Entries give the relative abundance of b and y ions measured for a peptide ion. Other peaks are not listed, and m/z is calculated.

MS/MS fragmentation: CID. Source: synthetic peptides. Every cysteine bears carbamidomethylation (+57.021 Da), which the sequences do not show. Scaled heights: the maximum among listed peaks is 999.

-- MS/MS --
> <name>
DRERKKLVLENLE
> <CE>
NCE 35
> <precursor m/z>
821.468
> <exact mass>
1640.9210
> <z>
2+
* 261.145=4 <y2>
* 272.135=18 <b2>
* 375.187=10 <y3>
* 401.178=30 <b3>
* 407.238=10 <b6^2+>
* 479.284=5 <y8^2+>
* 504.230=16 <y4>
* 513.314=30 <b8^2+>
* 543.332=13 <y9^2+>
* 557.279=45 <b4>
* 617.314=30 <y5>
* 621.382=24 <y10^2+>
* 634.378=254 <b10^2+>
* 685.374=24 <b5>
* 691.399=112 <b11^2+>
* 716.383=45 <y6>
* 747.941=344 <b12^2+>
* 763.954=999 <y12^2+>
* 813.469=628 <b6>
* 829.467=10 <y7>
* 926.553=17 <b7>
* 957.562=41 <y8>
* 1025.621=17 <b8>
* 1085.656=61 <y9>
* 1138.705=5 <b9>
* 1241.758=62 <y10>
* 1267.748=11 <b10>
* 1370.800=22 <y11>
* 1381.791=4 <b11>
* 1494.875=1 <b12>

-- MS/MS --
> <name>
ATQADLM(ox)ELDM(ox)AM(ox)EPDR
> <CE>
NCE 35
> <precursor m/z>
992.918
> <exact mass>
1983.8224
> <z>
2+
* 290.146=9 <y2>
* 301.151=18 <b3>
* 372.188=80 <b4>
* 387.199=999 <y3>
* 487.215=108 <b5>
* 516.241=635 <y4>
* 555.234=31 <y9^2+>
* 600.299=208 <b6>
* 619.755=15 <y10^2+>
* 663.277=539 <y5>
* 693.273=28 <y11^2+>
* 734.314=698 <y6>
* 747.334=242 <b7>
* 749.815=48 <y12^2+>
* 807.328=32 <y13^2+>
* 842.847=127 <y14^2+>
* 876.377=269 <b8>
* 881.349=605 <y7>
* 906.876=388 <y15^2+>
* 957.400=70 <y16^2+>
* 996.376=36 <y8>
* 1104.488=344 <b10>
* 1109.460=582 <y9>
* 1238.503=665 <y10>
* 1251.523=294 <b11>
* 1322.560=291 <b12>
* 1385.538=633 <y11>
* 1469.596=476 <b13>
* 1498.622=241 <y12>
* 1598.638=926 <b14>
* 1613.649=276 <y13>
* 1684.686=112 <y14>
* 1695.691=12 <b15>
* 1810.718=101 <b16>
* 1812.745=31 <y15>

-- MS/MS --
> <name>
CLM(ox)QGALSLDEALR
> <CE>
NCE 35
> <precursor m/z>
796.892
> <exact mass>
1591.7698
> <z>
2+
* 274.122=81 <b2>
* 288.203=47 <y2>
* 359.240=100 <y3>
* 402.217=9 <y7^2+>
* 421.157=147 <b3>
* 488.283=163 <y4>
* 549.216=137 <b4>
* 603.310=344 <y5>
* 606.237=90 <b5>
* 660.335=553 <y12^2+>
* 677.275=276 <b6>
* 716.394=283 <y6>
* 790.359=43 <b7>
* 803.426=999 <y7>
* 877.391=137 <b8>
* 916.510=761 <y8>
* 987.547=240 <y9>
* 990.475=111 <b9>
* 1044.568=569 <y10>
* 1105.502=99 <b10>
* 1172.627=347 <y11>
* 1234.544=59 <b11>
* 1305.581=35 <b12>
* 1319.662=178 <y12>
* 1418.665=117 <b13>
* 1432.746=2 <y13>

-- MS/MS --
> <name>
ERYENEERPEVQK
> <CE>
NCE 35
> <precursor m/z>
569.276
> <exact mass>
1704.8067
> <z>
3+
* 225.111=2 <b3^2+>
* 275.171=15 <y2>
* 286.151=19 <b2>
* 289.632=4 <b4^2+>
* 300.671=20 <y5^2+>
* 374.240=84 <y3>
* 378.722=57 <y6^2+>
* 411.175=7 <b6^2+>
* 443.243=458 <y7^2+>
* 449.214=9 <b3>
* 475.696=13 <b7^2+>
* 503.282=18 <y4>
* 507.764=8 <y8^2+>
* 553.747=102 <b8^2+>
* 564.786=16 <y9^2+>
* 578.257=38 <b4>
* 600.335=66 <y5>
* 602.273=47 <b9^2+>
* 629.307=14 <y10^2+>
* 666.794=569 <b10^2+>
* 692.300=39 <b5>
* 710.839=77 <y11^2+>
* 716.329=493 <b11^2+>
* 756.436=8 <y6>
* 780.358=999 <b12^2+>
* 821.342=278 <b6>
* 885.479=8 <y7>
* 950.385=26 <b7>
* 1014.521=1 <y8>
* 1106.486=6 <b8>
* 1128.564=1 <y9>

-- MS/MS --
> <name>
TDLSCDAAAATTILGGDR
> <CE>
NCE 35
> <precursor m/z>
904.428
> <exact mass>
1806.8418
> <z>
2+
* 290.146=17 <y2>
* 330.166=11 <b3>
* 347.167=56 <y3>
* 404.189=362 <y4>
* 417.198=25 <b4>
* 452.248=4 <y9^2+>
* 517.273=488 <y5>
* 523.285=3 <y11^2+>
* 577.229=26 <b5>
* 616.318=4 <y13^2+>
* 630.357=299 <y6>
* 692.256=91 <b6>
* 696.333=17 <y14^2+>
* 731.405=449 <y7>
* 739.849=65 <y15^2+>
* 763.293=132 <b7>
* 796.391=133 <y16^2+>
* 832.452=831 <y8>
* 834.330=357 <b8>
* 905.367=1 <b9>
* 974.527=999 <y10>
* 976.404=312 <b10>
* 1045.564=490 <y11>
* 1077.452=168 <b11>
* 1116.601=184 <y12>
* 1178.499=54 <b12>
* 1231.628=172 <y13>
* 1291.583=97 <b13>
* 1391.658=104 <y14>
* 1404.667=204 <b14>
* 1461.689=32 <b15>
* 1478.690=83 <y15>
* 1518.710=21 <b16>
* 1633.737=29 <b17>

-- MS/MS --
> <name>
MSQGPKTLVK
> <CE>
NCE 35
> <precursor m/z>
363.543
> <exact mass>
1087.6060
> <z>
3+
* 147.113=9 <y1>
* 180.136=1 <y3^2+>
* 219.080=10 <b2>
* 230.660=1 <y4^2+>
* 246.181=2 <y2>
* 315.157=1 <b6^2+>
* 347.138=2 <b3>
* 371.745=13 <y7^2+>
* 404.160=1 <b4>
* 422.223=3 <b8^2+>
* 435.774=34 <y8^2+>
* 460.313=4 <y4>
* 471.758=4 <b9^2+>
* 479.290=999 <y9^2+>
* 588.408=1 <y5>
* 629.308=1 <b6>
* 685.461=1 <y6>
* 730.355=1 <b7>
* 742.482=4 <y7>
* 843.439=5 <b8>

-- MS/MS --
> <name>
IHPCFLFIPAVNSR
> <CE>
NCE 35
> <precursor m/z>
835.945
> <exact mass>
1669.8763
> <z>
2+
* 251.150=112 <b2>
* 262.151=6 <y2>
* 348.203=5 <b3>
* 376.194=22 <y3>
* 452.256=1 <y8^2+>
* 458.231=5 <b7^2+>
* 475.262=15 <y4>
* 508.234=14 <b4>
* 514.773=10 <b8^2+>
* 546.299=10 <y5>
* 563.299=3 <b9^2+>
* 582.332=3 <y10^2+>
* 598.818=3 <b10^2+>
* 643.352=437 <y6>
* 648.352=16 <b11^2+>
* 655.302=50 <b5>
* 662.348=10 <y11^2+>
* 705.374=24 <b12^2+>
* 710.874=999 <y12^2+>
* 748.890=7 <b13^2+>
* 756.436=130 <y7>
* 768.386=65 <b6>
* 779.403=159 <y13^2+>
* 903.505=157 <y8>
* 915.455=61 <b7>
* 1016.589=86 <y9>
* 1028.539=179 <b8>
* 1125.591=2 <b9>
* 1163.657=83 <y10>
* 1196.629=4 <b10>
* 1295.697=14 <b11>
* 1323.688=21 <y11>
* 1409.740=7 <b12>
* 1420.741=774 <y12>
* 1496.772=16 <b13>

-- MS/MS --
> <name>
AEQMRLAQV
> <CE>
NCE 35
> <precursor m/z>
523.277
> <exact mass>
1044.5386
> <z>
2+
* 201.087=48 <b2>
* 246.145=100 <y2>
* 317.182=37 <y3>
* 329.146=42 <b3>
* 359.207=6 <y6^2+>
* 365.189=14 <b6^2+>
* 400.708=54 <b7^2+>
* 423.237=147 <y7^2+>
* 430.266=67 <y4>
* 460.186=30 <b4>
* 464.737=999 <b8^2+>
* 586.367=47 <y5>
* 616.287=77 <b5>
* 717.408=55 <y6>
* 729.371=77 <b6>
* 800.408=310 <b7>
* 845.466=59 <y7>
* 928.467=51 <b8>

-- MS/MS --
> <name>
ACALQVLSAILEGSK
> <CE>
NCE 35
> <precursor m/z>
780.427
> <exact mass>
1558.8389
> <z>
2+
* 232.075=56 <b2>
* 291.166=60 <y3>
* 303.112=237 <b3>
* 359.211=17 <y7^2+>
* 416.196=295 <b4>
* 420.209=165 <y4>
* 459.269=51 <y9^2+>
* 533.293=338 <y5>
* 544.255=324 <b5>
* 629.374=116 <y12^2+>
* 643.323=539 <b6>
* 646.377=380 <y6>
* 664.893=108 <y13^2+>
* 717.414=538 <y7>
* 744.908=139 <y14^2+>
* 756.407=559 <b7>
* 804.446=873 <y8>
* 843.439=196 <b8>
* 914.476=239 <b9>
* 917.530=999 <y9>
* 1016.599=928 <y10>
* 1027.560=432 <b10>
* 1140.645=236 <b11>
* 1144.657=761 <y11>
* 1257.741=641 <y12>
* 1269.687=139 <b12>
* 1326.709=24 <b13>
* 1328.778=236 <y13>
* 1413.741=116 <b14>

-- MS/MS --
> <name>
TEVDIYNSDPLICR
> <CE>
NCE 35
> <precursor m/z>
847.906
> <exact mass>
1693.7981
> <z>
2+
* 231.098=1 <b2>
* 330.166=42 <b3>
* 335.150=277 <y2>
* 445.193=105 <b4>
* 448.234=103 <y3>
* 558.277=224 <b5>
* 561.318=25 <y4>
* 569.271=20 <y9^2+>
* 625.814=22 <y10^2+>
* 658.370=787 <y5>
* 683.327=22 <y11^2+>
* 721.340=151 <b6>
* 732.861=140 <y12^2+>
* 773.397=313 <y6>
* 797.383=13 <y13^2+>
* 835.383=80 <b7>
* 860.429=316 <y7>
* 922.415=91 <b8>
* 974.472=552 <y8>
* 1037.442=363 <b9>
* 1134.495=8 <b10>
* 1137.536=999 <y9>
* 1247.579=66 <b11>
* 1250.620=111 <y10>
* 1360.663=262 <b12>
* 1365.647=162 <y11>
* 1464.715=31 <y12>
* 1520.694=42 <b13>
* 1593.758=1 <y13>